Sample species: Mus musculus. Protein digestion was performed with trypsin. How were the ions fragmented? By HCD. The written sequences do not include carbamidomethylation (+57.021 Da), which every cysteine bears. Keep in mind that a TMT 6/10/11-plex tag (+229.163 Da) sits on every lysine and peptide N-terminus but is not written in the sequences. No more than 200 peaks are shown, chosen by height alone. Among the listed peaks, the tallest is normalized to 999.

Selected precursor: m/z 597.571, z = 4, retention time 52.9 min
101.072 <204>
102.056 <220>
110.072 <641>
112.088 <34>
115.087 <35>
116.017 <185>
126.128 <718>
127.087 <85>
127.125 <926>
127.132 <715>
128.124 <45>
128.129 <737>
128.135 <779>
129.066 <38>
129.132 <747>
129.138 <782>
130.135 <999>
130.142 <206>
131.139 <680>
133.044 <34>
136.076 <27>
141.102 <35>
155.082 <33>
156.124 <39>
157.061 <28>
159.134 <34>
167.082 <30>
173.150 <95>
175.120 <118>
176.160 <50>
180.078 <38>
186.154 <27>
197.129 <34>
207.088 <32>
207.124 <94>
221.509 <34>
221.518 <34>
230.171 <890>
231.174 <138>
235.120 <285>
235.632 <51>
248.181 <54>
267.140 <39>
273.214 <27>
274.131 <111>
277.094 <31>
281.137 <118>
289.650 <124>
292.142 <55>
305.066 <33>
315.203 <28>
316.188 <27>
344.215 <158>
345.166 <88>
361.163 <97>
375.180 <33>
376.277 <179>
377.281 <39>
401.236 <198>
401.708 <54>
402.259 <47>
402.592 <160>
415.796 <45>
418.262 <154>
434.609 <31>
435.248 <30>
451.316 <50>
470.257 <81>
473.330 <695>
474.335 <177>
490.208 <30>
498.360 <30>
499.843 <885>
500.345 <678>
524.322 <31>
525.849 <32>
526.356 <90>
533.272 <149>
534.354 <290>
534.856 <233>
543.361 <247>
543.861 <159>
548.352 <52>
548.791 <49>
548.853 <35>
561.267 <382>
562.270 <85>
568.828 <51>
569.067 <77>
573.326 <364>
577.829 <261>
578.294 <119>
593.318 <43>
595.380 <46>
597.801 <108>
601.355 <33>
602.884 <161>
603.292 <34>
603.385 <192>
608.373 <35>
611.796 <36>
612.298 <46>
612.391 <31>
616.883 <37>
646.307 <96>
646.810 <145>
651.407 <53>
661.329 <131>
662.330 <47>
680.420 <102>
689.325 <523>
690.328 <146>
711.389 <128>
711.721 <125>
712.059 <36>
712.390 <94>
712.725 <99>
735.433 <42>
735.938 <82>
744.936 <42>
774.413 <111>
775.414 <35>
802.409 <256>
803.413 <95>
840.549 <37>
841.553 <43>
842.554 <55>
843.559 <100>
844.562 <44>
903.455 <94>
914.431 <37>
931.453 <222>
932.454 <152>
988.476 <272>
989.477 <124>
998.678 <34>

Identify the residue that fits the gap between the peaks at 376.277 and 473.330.
Gap: 97.053 | Match: proline (P) | Residue mass: 97.053

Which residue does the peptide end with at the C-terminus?
K = lysine.

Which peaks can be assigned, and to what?
y1 +K (376.28); y2 +P (473.33); y3^2+ +K (415.80); y4^2+ +A (451.32); y5 +P (998.68); y5^2+ (499.84); b1 +N (344.22); b2 +G (401.24); b3 +C (561.27); b4 +Q (689.33); b5 +L (802.41); b6 +E (931.45); b7 +G (988.48); b9^2+ +PH (611.80); y6-H3PO4^2+ (534.35); y7-H3PO4^2+ (602.88); y8-H3PO4^2+ (651.41); b6-NH3 (914.43); b10-H3PO4^2+ (646.31); a3 (533.27); a4 (661.33); a5 (774.41); a6 (903.46); prec-NH3^4+ (593.32); int(GP-CO) (127.09); int(GP) (155.08); int(PH-CO) (207.12); int(PH) (235.12); int(GPH) (292.14); int(HS[Phospho]) (305.07); int(PAK) (526.36); Imm-Q (101.07); Imm-E (102.06); Imm-H (110.07); Imm-C(cam) (133.04); cleaved tag (230.17); reporter ion (126.13); reporter ion (127.13); reporter ion (127.13); reporter ion (128.12); reporter ion (128.13); reporter ion (128.14); reporter ion (129.13); reporter ion (129.14); reporter ion (130.14); reporter ion (130.14); reporter ion (131.14); cleaved tag M+1 (231.17); y1 M+1 (377.28); y2 M+1 (474.34); y5^2+ M+1 (500.35); y6-H3PO4^2+ M+1 (534.86); b3 M+1 (562.27); y7-H3PO4^2+ M+1 (603.39); b9^2+ M+1 (612.30); b10-H3PO4^2+ M+1 (646.81); a4 M+1 (662.33); b4 M+1 (690.33); a5 M+1 (775.41); b5 M+1 (803.41); b6 M+1 (932.45); b7 M+1 (989.48)

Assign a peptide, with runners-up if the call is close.
NGCQLEGPHS[Phospho]PAKPK (prob. 0.99)

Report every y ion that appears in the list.
y1, y2, y3, y4 and y5.

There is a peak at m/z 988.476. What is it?
m/z 988.476 is b7: the first 7 residues (NGCQLEG), charge 1+.

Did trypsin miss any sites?
Count: 0.

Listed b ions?
b1, b2, b3, b4, b5, b6, b7 and b9.